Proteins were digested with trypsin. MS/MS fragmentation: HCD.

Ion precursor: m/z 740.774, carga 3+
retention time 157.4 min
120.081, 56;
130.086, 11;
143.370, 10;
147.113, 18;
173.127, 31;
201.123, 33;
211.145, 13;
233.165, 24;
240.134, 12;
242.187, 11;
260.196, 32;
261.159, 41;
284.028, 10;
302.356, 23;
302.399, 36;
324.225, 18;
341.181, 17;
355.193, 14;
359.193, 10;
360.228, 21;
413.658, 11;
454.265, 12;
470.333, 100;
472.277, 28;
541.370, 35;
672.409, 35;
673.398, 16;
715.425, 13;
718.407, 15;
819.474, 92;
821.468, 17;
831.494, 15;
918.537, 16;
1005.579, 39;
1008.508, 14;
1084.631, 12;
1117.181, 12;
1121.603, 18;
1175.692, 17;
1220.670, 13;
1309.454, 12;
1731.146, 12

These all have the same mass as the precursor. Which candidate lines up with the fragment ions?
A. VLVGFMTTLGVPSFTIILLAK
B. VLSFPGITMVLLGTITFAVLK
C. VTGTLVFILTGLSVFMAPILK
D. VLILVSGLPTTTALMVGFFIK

Candidate C.

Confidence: 99%
Matched peaks: [(470.333, "y4"), (819.474, "y7"), (120.081, "immonium F"), (261.159, "int(FI)"), (1005.579, "y9"), (672.409, "y6"), (541.370, "y5"), (201.123, "b2"), (260.196, "y2"), (173.127, "a2"), (472.277, "b5"), (233.165, "int(FI-CO)"), (360.228, "int(LVF)"), (147.113, "y1"), (324.225, "int(PIL)"), (1175.692, "y11"), (341.181, "b4-H2O"), (918.537, "y8"), (718.407, "b7"), (831.494, "b8"), (211.145, "int(PI)"), (1084.631, "b11-H2O"), (454.265, "b5-H2O"), (240.134, "b3-H2O"), (130.086, "y1-NH3"), (242.187, "y2-H2O"), (359.193, "b4")]